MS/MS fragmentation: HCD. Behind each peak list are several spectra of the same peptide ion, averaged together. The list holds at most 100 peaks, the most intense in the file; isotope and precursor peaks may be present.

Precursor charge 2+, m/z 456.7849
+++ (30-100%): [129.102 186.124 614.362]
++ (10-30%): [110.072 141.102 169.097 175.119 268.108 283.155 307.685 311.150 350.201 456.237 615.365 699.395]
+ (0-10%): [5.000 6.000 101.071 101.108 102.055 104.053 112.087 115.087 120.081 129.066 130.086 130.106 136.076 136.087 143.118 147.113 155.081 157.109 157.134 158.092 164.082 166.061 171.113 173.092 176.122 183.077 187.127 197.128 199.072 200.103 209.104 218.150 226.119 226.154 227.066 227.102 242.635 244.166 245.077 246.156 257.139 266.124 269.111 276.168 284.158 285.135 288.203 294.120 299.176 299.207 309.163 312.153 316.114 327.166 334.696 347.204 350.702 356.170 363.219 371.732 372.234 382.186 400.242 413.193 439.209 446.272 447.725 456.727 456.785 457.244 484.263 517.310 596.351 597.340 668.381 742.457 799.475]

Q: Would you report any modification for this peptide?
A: Negative.

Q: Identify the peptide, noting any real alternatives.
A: {"LGKPASAIR": "very high, 99%"}

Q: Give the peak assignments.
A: imm K = 101.108; imm R-NH3 = 112.087; a2 = 143.118; y1-H2O = 157.109; y1-NH3 = 158.092; b2 = 171.113; y1 = 175.119; y1 13C = 176.122; y2 = 288.203; b3 = 299.207; y6^2+ = 307.685; int PASA = 327.166; y7-NH3^2+ = 363.219; y7^2+ = 371.732; y7^2+ 13C = 372.234; y8^2+ = 400.242; y4 = 446.272; precursor^2+ = 456.785; y5 = 517.310; y6-H2O = 596.351; y6-NH3 = 597.340; y6 = 614.362; y6 13C = 615.365; y7 = 742.457; y8 = 799.475

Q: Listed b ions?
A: b2 and b3.

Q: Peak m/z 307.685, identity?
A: The ion at m/z 307.685 is y6^2+, corresponding to the last 6 residues (PASAIR), charge 2+.